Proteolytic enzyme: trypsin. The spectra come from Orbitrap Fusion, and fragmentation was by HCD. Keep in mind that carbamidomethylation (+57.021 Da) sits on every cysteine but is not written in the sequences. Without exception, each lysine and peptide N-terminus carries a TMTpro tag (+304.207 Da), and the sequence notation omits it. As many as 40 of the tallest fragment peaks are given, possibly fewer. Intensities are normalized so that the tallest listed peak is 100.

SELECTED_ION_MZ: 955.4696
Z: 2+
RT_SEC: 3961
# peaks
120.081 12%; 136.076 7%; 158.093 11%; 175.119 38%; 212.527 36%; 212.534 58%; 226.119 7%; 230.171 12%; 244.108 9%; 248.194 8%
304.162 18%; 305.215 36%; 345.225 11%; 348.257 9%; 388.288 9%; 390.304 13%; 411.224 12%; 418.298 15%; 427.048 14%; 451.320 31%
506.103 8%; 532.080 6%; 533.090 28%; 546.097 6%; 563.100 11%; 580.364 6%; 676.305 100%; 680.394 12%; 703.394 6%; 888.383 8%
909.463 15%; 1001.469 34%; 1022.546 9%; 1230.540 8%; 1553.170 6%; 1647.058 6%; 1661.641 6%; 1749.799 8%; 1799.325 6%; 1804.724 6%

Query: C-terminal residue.
Arginine, symbol R.

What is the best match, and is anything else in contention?
1. LFDNDLPDGWEER (99%)

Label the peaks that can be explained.
120.081,imm. F
158.093,y1-NH3
175.119,y1
244.108,int(GW)
304.162,y2
305.215,whole tag
390.304,a1
418.298,b1
676.305,y5
680.394,b3
888.383,y7
909.463,b5
1001.469,y8
1022.546,b6
1230.540,y10

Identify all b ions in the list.
b1, b3, b5 and b6.

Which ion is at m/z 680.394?
At m/z 680.394 the ion is b3, which denotes the first 3 residues (LFD), charge 1+.

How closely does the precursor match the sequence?
Taking 955.4662 as the calculated m/z, the error equals +3.6 ppm.